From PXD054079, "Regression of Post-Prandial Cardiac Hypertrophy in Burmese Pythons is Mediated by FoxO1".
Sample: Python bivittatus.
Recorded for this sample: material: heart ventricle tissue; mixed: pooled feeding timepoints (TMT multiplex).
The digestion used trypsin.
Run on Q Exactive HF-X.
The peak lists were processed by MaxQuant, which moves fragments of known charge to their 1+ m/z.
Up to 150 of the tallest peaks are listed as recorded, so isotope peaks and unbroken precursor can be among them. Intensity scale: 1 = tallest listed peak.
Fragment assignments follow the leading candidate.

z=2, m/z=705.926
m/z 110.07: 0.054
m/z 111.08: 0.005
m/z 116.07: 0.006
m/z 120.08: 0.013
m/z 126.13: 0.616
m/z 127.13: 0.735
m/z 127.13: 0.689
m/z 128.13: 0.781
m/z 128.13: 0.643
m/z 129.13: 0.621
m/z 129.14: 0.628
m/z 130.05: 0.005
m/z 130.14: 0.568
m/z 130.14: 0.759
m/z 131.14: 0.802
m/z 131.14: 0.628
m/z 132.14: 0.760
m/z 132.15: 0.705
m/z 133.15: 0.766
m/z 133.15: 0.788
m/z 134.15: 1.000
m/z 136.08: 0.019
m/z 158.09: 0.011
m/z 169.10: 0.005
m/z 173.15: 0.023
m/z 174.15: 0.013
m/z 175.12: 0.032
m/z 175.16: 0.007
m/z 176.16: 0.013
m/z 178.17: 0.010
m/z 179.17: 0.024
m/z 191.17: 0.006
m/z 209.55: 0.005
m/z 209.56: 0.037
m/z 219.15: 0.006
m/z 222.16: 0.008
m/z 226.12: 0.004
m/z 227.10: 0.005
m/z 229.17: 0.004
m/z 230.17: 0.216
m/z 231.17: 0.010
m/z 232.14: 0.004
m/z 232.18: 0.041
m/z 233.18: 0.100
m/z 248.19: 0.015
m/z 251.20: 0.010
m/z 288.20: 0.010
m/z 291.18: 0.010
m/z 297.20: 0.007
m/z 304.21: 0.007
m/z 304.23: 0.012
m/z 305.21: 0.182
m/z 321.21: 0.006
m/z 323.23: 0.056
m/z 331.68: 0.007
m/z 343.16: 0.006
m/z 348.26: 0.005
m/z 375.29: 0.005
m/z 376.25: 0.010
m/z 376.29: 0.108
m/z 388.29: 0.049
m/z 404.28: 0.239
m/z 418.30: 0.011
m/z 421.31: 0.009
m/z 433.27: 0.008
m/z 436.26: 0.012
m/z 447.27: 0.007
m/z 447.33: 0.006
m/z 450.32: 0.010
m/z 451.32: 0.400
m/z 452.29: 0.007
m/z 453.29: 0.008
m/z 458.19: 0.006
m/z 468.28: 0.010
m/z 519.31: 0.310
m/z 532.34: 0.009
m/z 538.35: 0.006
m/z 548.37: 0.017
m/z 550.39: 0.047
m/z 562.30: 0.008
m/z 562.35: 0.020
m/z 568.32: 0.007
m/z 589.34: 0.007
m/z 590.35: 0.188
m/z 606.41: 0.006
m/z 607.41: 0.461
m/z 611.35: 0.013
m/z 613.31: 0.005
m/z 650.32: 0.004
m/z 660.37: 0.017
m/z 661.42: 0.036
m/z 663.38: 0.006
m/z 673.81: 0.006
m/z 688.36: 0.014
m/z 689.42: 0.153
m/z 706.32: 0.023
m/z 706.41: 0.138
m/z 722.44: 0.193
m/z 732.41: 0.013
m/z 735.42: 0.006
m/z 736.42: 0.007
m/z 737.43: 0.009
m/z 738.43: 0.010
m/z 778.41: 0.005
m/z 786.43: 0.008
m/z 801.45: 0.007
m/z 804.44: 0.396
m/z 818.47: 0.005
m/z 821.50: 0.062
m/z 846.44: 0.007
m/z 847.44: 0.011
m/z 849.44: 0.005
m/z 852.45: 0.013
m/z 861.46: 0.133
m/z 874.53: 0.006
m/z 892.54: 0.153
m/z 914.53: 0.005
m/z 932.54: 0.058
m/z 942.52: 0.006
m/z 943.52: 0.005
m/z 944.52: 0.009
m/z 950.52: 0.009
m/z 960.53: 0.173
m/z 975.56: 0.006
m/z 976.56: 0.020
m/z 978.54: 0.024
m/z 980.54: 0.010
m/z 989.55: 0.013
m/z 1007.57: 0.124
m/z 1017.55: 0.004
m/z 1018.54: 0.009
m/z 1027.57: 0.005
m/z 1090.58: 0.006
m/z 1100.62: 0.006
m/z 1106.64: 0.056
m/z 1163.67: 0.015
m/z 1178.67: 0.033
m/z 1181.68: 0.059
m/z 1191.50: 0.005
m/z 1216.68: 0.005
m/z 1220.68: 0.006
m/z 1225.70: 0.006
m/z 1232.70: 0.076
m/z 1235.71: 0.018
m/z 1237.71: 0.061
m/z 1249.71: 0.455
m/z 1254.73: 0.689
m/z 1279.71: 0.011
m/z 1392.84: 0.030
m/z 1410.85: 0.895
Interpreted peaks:
126.13  tag reporter
127.13  tag reporter
127.13  tag reporter
128.13  tag reporter
128.13  tag reporter
129.13  tag reporter
129.14  tag reporter
130.14  tag reporter
130.14  tag reporter
131.14  tag reporter
131.14  tag reporter
132.14  tag reporter
132.15  tag reporter
133.15  tag reporter
133.15  tag reporter
134.15  tag reporter
305.21  intact tag
343.16  AVDG internal
376.29  a1
404.28  b1
451.32  y1
519.31  b2
550.39  y2
562.35  a3
590.35  b3
607.41  y3
661.42  a4
689.42  b4
722.44  y4
786.43  b5-H2O
804.44  b5
821.50  y5
861.46  b6
874.53  y6-H2O
892.54  y6
932.54  a7
942.52  b7-H2O
943.52  b7-H2O M+1
960.53  b7
989.55  y7-H2O
1007.57  y7
1410.85  p
Matches:
1. (tmtpro)-VDAVDGVK(tmtpro) | almost certain, 99%
PTMs: a TMTpro tag on the N-terminus and a TMTpro tag on K8; Chemical formula: C50[13C]14H109N11[15N]4O19; Calculated monoisotopic mass: 1409.8375 Da; Explained intensity: 84%; Cleavages seen: 7 of 7; Source protein: Poly [ADP-ribose] polymerase (PARP3, A0A9F2NHX4); Species: Python bivittatus; Observed mass: 1409.837 Da; Order not shown by the fragments: none